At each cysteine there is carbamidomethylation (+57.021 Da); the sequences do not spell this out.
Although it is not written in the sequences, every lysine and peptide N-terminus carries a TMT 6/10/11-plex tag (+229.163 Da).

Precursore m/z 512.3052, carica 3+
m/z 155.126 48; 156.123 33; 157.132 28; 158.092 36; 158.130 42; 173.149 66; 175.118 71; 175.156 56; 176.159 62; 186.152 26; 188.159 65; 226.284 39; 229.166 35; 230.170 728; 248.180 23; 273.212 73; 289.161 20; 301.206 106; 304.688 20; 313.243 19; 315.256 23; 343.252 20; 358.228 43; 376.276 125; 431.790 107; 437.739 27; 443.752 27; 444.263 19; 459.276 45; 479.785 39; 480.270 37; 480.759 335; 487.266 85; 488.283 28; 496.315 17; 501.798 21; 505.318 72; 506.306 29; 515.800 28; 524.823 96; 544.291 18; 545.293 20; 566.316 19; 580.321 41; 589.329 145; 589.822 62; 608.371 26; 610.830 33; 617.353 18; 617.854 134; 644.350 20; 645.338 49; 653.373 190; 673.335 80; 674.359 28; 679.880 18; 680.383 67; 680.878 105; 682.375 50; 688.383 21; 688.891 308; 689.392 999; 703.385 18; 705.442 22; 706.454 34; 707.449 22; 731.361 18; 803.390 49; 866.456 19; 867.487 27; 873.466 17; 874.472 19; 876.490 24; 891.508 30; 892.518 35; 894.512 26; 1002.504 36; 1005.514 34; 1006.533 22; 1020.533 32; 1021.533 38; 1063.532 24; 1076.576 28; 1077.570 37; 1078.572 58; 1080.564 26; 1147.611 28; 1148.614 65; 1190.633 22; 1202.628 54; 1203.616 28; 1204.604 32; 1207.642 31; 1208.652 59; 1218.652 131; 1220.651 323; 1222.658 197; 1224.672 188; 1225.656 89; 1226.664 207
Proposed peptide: AGEGEKEK
ID confidence: 99%
Mods: only the fixed ones
Elemental formula: C58[13C]12H118N13[15N]3O21
Precursor mass error: -2.2 ppm
Share of listed intensity explained: 25%
Bonds covered: 7 of 7
Source protein: Volume-regulated anion channel subunit LRRC8E (LRRC8E, Q6NSJ5)
Residues: 198-205
Organism: Homo sapiens
Precursor neutral mass: 1533.894 Da
Fragment matches: 230.170 = tag ion, 273.212 = a1, 301.206 = b1, 358.228 = b2, 376.276 = y1, 431.790 = y3(2+), 459.276 = a3, 487.266 = b3, 496.315 = y4(2+), 505.318 = y2, 506.306 = p-H2O(3+), 515.800 = b6(2+), 524.823 = y5(2+), 544.291 = b4, 580.321 = b7(2+), 617.854 = y7(2+), 645.338 = a5, 673.335 = b5

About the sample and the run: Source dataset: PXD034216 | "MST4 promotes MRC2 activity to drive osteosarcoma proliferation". The sample material stems from Homo sapiens. Experimental condition: strain: SaOS-2; material: osteosarcoma cells; tmt mix: MST4 overexpression and empty vector control, three replicates each. Protein digestion was performed with trypsin. Acquisition details: instrument Orbitrap Fusion, fragmentation HCD.